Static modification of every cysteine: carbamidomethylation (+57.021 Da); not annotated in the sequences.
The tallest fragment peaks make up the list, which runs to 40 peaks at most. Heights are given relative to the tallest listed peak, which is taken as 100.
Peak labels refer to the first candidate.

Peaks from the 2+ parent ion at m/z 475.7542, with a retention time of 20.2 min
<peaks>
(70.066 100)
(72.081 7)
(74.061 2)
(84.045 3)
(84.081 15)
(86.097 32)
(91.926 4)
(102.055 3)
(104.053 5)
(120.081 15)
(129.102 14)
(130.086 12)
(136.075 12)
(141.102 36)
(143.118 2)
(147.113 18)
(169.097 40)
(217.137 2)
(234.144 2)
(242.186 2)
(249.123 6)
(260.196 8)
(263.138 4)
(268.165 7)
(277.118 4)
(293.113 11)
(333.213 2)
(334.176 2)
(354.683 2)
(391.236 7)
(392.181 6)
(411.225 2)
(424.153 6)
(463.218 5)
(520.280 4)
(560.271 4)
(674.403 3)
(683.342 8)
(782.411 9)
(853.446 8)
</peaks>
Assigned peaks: 70.066 is immonium P, 72.081 is immonium V, 84.045 is immonium E-H2O, 84.081 is immonium K-NH3, 86.097 is immonium L/I, 102.055 is immonium E, 104.053 is immonium M, 129.102 is y1-H2O, 130.086 is y1-NH3, 136.075 is immonium Y, 141.102 is a2, 147.113 is y1, 169.097 is b2, 242.186 is y2-H2O, 260.196 is y2, 263.138 is int. VY, 268.165 is b3, 293.113 is int. YE, 334.176 is int. AVY, 391.236 is y3, 392.181 is int. VYE, 424.153 is int. YEM, 463.218 is int. AVYE, 520.280 is y4, 560.271 is b5, 683.342 is y5, 782.411 is y6, 853.446 is y7
Proposed peptide: PAVYEMLK (prob. 99%)
Modifications: none
Molecular formula: C44H71N9O12S
Monoisotopic mass: 949.4943 Da
Error: -0.5 ppm
Cleavages seen: 7 of 7
Protein match: Glutamate dehydrogenase (COPRO5265_0158, B5Y6Y1)
Observed mass: 949.494 Da
Specificity: one end was not made by the enzyme
Residues whose order the peaks leave open: none

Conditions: Experimental condition: organism: SEM1b microbial consortium (Ruminiclostridium thermocellum, Coprothermobacter proteolyticus, Methanothermobacter thermautotrophicus and others); material: cells from culture; medium: spruce cellulose medium; time: 13 h. enzyme=trypsin. The instrument in this experiment was Q Exactive; ions were fragmented by HCD.